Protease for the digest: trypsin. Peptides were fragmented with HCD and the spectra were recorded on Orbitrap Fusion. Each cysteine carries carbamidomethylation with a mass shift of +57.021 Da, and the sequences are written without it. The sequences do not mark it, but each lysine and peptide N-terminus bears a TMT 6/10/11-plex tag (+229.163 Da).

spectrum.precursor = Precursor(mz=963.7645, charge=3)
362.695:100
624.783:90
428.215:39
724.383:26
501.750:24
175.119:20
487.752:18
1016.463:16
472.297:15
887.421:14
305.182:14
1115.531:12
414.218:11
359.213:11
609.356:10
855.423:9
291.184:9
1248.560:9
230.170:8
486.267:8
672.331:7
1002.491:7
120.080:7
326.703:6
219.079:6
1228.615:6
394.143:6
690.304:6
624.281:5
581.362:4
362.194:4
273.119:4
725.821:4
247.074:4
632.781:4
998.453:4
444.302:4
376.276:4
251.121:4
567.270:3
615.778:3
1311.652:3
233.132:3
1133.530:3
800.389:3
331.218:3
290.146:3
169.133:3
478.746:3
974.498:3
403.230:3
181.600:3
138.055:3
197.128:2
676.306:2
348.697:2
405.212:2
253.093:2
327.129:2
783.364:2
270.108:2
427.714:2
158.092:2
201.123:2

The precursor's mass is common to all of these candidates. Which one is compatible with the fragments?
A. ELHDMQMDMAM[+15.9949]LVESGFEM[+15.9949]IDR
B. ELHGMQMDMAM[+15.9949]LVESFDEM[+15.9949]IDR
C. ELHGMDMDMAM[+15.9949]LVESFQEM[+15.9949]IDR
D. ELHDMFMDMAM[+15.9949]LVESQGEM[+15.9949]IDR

Choice D, ELHDMFMDMAM[+15.9949]LVESQGEM[+15.9949]IDR.

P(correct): 98%
Ions assigned: immonium F = 120.080 | y1-NH3+ = 158.092 | y1+ = 175.119 | int AM[+15.9949] = 219.079 | whole tag = 230.170 | int DM = 247.074 | int HD = 253.093 | y2-NH3+ = 273.119 | y2+ = 290.146 | b3++ = 305.182 | a1+ = 331.218 | b1+ = 359.213 | b4++ = 362.695 | int DMF = 394.143 | y3+ = 403.230 | b5++ = 428.215 | a2+ = 444.302 | b2+ = 472.297 | y4-CH4SO+ = 486.267 | b6++ = 501.750 | b7++ = 567.270 | a3+ = 581.362 | b3+ = 609.356 | b8-H2O++ = 615.778 | b8++ = 624.783 | y6-CH4SO+ = 672.331 | b9++ = 690.304 | b4+ = 724.383 | b10++ = 725.821 | y7-CH4SO+ = 800.389 | b5+ = 855.423 | y8-CH4SO+ = 887.421 | a6+ = 974.498 | b6+ = 1002.491 | y9-CH4SO+ = 1016.463 | b7-H2O+ = 1115.531 | b7+ = 1133.530 | y11-CH4SO+ = 1228.615 | b8+ = 1248.560